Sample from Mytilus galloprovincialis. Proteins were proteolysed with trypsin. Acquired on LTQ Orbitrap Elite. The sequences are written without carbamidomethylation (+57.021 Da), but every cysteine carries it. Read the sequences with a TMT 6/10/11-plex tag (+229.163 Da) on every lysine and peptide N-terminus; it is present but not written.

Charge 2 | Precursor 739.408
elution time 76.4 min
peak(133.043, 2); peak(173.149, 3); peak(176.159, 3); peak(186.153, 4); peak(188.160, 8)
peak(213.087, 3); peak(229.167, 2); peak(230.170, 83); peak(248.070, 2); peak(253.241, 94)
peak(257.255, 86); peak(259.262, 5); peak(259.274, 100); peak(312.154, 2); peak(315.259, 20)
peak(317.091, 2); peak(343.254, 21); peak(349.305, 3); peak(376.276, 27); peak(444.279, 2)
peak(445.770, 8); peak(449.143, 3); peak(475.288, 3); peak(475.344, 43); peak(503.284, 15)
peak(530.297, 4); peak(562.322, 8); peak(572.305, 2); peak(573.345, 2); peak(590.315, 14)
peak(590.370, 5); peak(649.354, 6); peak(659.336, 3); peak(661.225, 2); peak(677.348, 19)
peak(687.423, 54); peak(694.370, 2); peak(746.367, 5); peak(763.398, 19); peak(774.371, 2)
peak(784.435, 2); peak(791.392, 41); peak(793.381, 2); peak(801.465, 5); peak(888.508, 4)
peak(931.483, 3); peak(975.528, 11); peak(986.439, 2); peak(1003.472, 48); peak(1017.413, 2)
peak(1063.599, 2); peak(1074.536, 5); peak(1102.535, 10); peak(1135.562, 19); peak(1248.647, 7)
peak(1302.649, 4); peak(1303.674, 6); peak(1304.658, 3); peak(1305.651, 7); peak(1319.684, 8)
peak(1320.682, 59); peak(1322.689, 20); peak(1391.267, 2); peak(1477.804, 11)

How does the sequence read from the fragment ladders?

Precursor neutral mass is 1476.801 Da (m/z 739.408, charge state 2+).

y series from the C-terminal end, starting value H2O + H+ (19.018):
y1 376.276: +357.258 = K(+229.16)
y2 475.344: +99.068 = V
y3 590.370: +115.026 = D
y4 687.423: +97.053 = P
y5 801.465: +114.042 = N
y7 975.528: +174.063 = perhaps S + S
y8 1135.562: +160.034 = C(+57.02)
Subtract the last y ion from the whole peptide (MH+): 342.25 = L/I with the terminal +229.16

Here is the b series, read from the N-terminus and starting from a proton (1.007):
b1 343.254: +342.247 = L/I with the terminal +229.16
b2 503.284: +160.030 = C(+57.02)
b3 590.315: +87.031 = S
b4 677.348: +87.033 = S
b5 791.392: +114.044 = N
b7 1003.472: +212.080 = maybe D + P; order not shown
b8 1102.535: +99.063 = V
The whole peptide (MH+ - H2O) lies 357.26 above the last b ion, matching K(+229.16)

The peptide in the match is ICSSNPDVK, at 1476.801 Da by calculation. Telling L from I takes more than these masses.

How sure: almost certain
Fragment annotation:
immonium C(cam) 133.043
cleaved tag 230.170
int PDV 312.154
a1 315.259
b1 343.254
y1 376.276
int CSSN 449.143
a2 475.288
y2 475.344
b2 503.284
a3 562.322
b3-H2O 572.305
y3-NH3 573.345
b3 590.315
y3 590.370
a4 649.354
b4-H2O 659.336
b4 677.348
y4 687.423
a5 763.398
b5-NH3 774.371
y5-NH3 784.435
b5 791.392
y5 801.465
y7 975.528
b7-NH3 986.439
b7 1003.472
b8 1102.535
y8 1135.562
precursor 1477.804